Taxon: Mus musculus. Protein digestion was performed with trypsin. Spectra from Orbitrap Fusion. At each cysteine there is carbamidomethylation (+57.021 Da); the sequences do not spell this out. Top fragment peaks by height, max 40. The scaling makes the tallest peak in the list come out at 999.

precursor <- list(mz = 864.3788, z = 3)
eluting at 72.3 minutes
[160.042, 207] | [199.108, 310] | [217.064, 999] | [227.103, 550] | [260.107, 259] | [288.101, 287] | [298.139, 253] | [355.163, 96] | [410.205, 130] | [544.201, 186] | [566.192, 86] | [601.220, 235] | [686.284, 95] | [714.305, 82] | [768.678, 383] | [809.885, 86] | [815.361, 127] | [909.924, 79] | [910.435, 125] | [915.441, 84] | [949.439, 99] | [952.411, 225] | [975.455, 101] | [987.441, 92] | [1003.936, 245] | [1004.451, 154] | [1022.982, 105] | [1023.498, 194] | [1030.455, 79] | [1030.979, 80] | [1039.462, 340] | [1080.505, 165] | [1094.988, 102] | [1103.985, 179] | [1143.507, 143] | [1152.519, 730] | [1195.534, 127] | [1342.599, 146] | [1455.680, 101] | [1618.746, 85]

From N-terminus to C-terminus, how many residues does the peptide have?
Its length is 24 residues.

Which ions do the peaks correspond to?
ion	m/z
b1	160.042
PE-CO internal	199.108
b2	217.064
PE internal	227.103
a3	260.107
b3	288.101
APE internal	298.139
GAPE internal	355.163
y5	544.201
y6	601.220
y7	714.305
y21+++	768.678
y14++	809.885
y8	815.361
y16++	909.924
y9	952.411
b18-NH3++	987.441
y18++	1003.936
y19-H2O++	1030.455
y19++	1039.462
y10	1080.505
y20-H2O++	1094.988
y20++	1103.985
y21-H2O++	1143.507
y21++	1152.519
y11	1195.534
y12	1342.599
y13	1455.680
y14	1618.746

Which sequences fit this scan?
[Formyl]-MGAPEAGMAEYLFDKHTLGHGDES (90%)